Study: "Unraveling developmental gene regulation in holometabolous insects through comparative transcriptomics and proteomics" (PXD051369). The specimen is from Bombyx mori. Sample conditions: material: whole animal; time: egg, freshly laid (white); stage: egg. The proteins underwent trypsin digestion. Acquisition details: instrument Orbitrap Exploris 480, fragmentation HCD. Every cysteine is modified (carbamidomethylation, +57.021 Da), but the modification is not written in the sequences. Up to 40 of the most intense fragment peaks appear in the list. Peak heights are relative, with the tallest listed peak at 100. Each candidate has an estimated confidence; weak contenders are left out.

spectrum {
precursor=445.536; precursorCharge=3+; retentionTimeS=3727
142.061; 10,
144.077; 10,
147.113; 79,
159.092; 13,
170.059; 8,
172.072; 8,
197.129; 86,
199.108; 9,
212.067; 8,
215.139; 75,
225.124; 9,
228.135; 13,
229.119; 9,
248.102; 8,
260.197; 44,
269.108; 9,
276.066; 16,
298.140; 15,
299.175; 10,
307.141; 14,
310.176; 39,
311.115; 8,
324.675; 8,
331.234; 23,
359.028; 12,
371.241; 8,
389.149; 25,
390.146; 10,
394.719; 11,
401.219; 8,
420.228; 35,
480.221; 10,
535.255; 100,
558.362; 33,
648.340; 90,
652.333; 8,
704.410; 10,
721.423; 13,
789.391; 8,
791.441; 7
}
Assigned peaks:
y1 147.113
y2 310.176
y5 652.333
y6 789.391
b2-NH3 212.067
imm(W) 159.092
Sequence: NNWMHNLDYK
Reliability: 90%
PTMs: none; Molecular formula: C59H83N17O17S; Calculated monoisotopic mass: 1333.5874 Da; Bond coverage: 4 of 9; Neutral mass: 1333.586 Da; Stretches of unproven order: N1-M4, N6-D8